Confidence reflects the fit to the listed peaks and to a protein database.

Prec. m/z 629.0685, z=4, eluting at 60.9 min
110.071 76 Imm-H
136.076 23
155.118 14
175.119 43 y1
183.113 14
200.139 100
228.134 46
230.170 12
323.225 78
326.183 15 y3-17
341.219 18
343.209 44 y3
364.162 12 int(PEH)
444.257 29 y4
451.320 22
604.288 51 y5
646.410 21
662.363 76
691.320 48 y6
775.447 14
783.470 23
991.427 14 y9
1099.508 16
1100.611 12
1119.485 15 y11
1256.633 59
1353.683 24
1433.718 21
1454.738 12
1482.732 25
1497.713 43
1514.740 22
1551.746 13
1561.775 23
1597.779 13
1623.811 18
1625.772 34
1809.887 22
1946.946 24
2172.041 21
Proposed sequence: [+304.2071]-NLIPEHWSLGAGNESC[+57.0215]TPAR 0.90
Mods: a TMTpro tag on the N-terminus and carbamidomethylation on C16; Cleavages seen: 7 of 19; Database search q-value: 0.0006; Protein: Aquaporin-4 (Aqp4, A0A0G2K336); Neutral mass: 2512.245 Da

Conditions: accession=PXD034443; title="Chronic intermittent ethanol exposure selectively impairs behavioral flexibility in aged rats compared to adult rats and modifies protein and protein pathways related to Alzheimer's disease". Source organism: Rattus norvegicus. Protein digestion was performed with trypsin. Instrument: Q Exactive HF.